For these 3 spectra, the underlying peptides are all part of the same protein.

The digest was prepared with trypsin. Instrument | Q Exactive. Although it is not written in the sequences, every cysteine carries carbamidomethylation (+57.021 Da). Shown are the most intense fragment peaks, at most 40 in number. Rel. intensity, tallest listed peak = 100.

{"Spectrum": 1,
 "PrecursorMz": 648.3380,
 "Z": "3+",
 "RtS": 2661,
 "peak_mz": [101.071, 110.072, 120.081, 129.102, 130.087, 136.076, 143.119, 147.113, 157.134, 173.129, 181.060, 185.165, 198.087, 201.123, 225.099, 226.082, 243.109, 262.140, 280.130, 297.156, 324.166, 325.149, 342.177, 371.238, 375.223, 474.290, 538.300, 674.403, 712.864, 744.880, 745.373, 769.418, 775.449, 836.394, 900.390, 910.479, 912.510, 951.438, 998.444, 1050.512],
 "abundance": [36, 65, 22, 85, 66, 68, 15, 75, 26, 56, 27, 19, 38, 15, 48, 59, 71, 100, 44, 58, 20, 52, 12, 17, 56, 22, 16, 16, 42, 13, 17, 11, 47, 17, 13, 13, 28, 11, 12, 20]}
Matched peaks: y2 262.140, y1-H2O 129.102, y1 147.113, b2 243.109, y1-NH3 130.087, immonium H 110.072, b2-NH3 226.082, int. LS-CO 173.129, y3 375.223, b3-NH3 325.149, b2-H2O 225.099, y7 775.449, a1 101.071, y8 912.510, y4 474.290, b3-H2O 324.166, y6 674.403, int. LS 201.123, y14(2+) 744.880, b9-H2O 900.390, b3 342.177
Interpretation: QNVLSGM[Oxidation]GDLHTSIVLDK - almost certain, 99%

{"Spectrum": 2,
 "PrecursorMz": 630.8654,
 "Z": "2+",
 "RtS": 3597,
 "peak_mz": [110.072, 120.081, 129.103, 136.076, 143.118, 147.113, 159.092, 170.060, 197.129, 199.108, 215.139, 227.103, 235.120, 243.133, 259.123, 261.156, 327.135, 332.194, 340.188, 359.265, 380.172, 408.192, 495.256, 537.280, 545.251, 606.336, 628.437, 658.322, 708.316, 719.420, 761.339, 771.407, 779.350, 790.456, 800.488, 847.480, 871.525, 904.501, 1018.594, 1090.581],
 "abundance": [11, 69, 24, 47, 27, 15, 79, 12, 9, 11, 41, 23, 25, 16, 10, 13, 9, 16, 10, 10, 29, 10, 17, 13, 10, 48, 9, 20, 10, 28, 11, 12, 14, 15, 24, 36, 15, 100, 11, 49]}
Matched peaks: immonium F 120.081, a2 215.139, y8 800.488, y1-H2O 129.103, b2 243.133, y9 871.525, y1 147.113, y10 1018.594, y3 359.265, y6 628.437
Interpretation: ELFAGDIGVLVK - almost certain, 99%
Likely co-fragmented peptide: HPYFYAPELLYYANK (3+, m/z 630.32): b2 235.120, y2 261.156, y3 332.194, y4 495.256, b4 545.251, y5 658.322, b5 708.316, y6 771.407, b6 779.350

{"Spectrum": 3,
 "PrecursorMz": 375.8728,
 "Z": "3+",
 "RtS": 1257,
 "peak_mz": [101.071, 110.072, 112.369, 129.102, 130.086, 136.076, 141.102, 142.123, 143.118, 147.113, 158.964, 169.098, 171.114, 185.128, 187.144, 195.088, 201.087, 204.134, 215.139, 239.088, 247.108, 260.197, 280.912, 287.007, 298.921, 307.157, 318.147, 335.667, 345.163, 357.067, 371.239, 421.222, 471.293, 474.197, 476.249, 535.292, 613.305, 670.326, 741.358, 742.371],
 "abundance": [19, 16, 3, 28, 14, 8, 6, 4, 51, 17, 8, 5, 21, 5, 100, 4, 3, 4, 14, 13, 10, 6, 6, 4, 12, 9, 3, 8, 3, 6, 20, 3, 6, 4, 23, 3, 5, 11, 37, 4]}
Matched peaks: a2 187.144, int. AV-CO 143.118, y8 741.358, y1-H2O 129.102, y5 476.249, int. AV 171.114, immonium Q 101.071, y1 147.113, immonium H 110.072, b2 215.139, y1-NH3 130.086, y7 670.326, y6(2+) 307.157, y7(2+) 335.667, int. LA 185.128, y6 613.305, int. GH 195.088, y2 204.134
Interpretation: TLAVAGHGQSGK - almost certain, 99%

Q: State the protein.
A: Elongation factor G (TPE_1984, S6A120, Treponema pedis).

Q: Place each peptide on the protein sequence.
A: TLAVAGHGQSGK (10-21), ELFAGDIGVLVK (360-371), QNVLSGMGDLHTSIVLDK (439-456).

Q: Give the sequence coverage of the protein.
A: Together they cover 42 out of 692 residues (6%).